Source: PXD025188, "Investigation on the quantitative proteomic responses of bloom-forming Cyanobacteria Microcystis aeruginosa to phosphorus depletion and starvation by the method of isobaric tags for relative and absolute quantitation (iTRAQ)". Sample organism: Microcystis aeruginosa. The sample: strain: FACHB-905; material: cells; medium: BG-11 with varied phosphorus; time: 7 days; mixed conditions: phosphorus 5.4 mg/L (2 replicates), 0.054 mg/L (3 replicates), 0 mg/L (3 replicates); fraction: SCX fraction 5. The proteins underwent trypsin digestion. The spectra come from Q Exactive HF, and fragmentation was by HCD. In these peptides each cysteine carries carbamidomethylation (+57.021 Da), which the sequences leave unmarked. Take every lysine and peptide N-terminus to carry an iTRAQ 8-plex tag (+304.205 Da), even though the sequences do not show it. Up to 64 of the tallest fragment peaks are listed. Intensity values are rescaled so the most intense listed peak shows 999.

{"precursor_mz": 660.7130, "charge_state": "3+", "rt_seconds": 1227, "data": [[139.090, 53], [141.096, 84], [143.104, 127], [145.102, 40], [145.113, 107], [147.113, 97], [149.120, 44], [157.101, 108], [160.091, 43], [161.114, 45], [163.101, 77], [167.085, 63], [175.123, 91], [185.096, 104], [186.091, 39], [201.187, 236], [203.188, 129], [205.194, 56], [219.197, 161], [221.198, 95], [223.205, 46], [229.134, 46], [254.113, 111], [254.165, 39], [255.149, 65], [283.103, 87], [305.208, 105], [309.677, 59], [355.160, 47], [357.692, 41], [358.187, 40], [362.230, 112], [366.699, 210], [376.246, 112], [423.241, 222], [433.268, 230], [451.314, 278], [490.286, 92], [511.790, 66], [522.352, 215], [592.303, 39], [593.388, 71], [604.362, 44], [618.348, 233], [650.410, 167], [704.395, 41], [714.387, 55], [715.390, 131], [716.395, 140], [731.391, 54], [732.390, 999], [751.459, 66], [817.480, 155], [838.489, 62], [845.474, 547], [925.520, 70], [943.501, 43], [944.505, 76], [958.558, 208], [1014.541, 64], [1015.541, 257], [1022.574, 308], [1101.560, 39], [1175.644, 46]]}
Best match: GAGQNIIPSSTGAAK
Estimated probability: 99%
Mods: only the fixed ones
Elemental formula: C71[13C]14H146N24[15N]2O27
Calculated monoisotopic mass: 1979.1261 Da
Precursor mass error: -4.5 ppm
Cleavages seen: 14 of 14
Species: Microcystis aeruginosa
Neutral mass: 1979.117 Da
Stretches of unproven order: none
Fragment matches:
362.230 → b1
433.268 → b2
451.314 → y1
490.286 → b3
511.790 → y8++
522.352 → y2
593.388 → y3
618.348 → b4
650.410 → y4
704.395 → a5
732.390 → b5
751.459 → y5
817.480 → a6
838.489 → y6
845.474 → b6
925.520 → y7
958.558 → b7
1022.574 → y8